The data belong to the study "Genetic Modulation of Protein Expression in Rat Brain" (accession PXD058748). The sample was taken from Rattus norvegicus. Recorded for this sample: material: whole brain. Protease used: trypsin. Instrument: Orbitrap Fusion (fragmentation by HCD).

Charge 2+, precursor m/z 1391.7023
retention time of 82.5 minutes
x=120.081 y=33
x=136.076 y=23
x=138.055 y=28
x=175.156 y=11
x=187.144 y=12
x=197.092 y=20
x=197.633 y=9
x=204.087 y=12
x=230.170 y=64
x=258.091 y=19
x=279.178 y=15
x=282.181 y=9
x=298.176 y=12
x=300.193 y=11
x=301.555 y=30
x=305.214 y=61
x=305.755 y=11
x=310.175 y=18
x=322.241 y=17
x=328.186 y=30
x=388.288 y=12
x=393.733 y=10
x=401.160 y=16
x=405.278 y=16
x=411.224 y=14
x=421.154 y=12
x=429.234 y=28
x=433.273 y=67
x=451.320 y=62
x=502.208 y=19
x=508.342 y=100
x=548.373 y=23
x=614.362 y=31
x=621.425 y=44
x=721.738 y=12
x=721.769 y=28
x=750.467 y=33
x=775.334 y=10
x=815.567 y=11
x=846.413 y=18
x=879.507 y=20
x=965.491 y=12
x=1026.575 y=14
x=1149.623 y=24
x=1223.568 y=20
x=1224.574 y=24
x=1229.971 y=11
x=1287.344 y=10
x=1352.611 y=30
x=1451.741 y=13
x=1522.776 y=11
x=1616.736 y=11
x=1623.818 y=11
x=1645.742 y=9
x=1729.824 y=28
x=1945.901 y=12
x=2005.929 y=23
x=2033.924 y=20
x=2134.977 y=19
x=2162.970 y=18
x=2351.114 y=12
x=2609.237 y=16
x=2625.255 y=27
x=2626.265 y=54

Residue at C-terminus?
That is lysine (K).

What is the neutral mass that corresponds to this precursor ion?
2781.390 Da, from (m/z − 1.00728) × 2.

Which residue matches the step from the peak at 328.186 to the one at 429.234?
The step is 101.048; threonine (T) has residue mass 101.048 and matches it.

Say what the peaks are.
120.081: F immonium, 136.076: Y immonium, 197.092: b2-H2O, 300.193: a3, 305.214: cleaved tag, 310.175: b3-H2O, 328.186: b3, 411.224: b4-H2O, 429.234: b4, 451.320: y1, 508.342: y2, 621.425: y3, 750.467: y4, 846.413: b7, 879.507: y5, 1026.575: y6, 1223.568: b10, 1224.574: b10+i, 1352.611: b11

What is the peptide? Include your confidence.
[Acetyl]-ATITC[Carbamidomethyl]TRFTEEYQLFEELGK[TMTpro] - 99%

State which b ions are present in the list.
b3, b4, b7, b10 and b11.

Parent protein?
Calcium/calmodulin-dependent protein kinase type II subunit alpha (Camk2a, P11275), residues 2 to 21.

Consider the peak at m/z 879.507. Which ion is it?
The peak at m/z 879.507 is y5: the last 5 residues (EELGK), charge 1+.